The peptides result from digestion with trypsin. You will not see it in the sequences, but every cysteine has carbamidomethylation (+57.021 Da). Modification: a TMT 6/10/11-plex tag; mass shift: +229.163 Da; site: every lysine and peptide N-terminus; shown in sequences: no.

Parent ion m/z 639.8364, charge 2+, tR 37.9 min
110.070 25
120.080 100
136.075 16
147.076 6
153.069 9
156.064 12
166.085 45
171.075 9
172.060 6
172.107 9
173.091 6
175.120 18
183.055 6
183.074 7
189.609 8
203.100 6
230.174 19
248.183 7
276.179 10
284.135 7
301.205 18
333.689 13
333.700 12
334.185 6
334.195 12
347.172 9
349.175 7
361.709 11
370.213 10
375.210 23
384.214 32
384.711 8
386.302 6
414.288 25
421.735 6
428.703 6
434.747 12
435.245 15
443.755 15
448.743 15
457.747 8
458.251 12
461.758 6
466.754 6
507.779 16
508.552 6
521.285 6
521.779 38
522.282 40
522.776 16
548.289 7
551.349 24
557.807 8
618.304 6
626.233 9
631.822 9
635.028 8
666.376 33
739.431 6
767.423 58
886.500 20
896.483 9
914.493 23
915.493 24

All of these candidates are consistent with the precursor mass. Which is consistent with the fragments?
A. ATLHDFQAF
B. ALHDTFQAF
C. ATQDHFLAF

B, sequence ALHDTFQAF.

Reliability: very high, 99%
Fragment ions: 110.070 [immonium H] | 120.080 [immonium F] | 166.085 [y1+] | 301.205 [b1+] | 333.689 [b4++] | 347.172 [y3-H2O+] | 375.210 [b5-H2O++] | 384.214 [b5++] | 386.302 [a2+] | 414.288 [b2+] | 448.743 [b6-H2O++] | 457.747 [b6++] | 521.779 [b7++] | 522.282 [b7++ isotope] | 548.289 [b8-H2O++] | 551.349 [b3+] | 666.376 [b4+] | 739.431 [a5+] | 767.423 [b5+] | 886.500 [a6+] | 896.483 [b6-H2O+] | 914.493 [b6+] | 915.493 [b6+ isotope]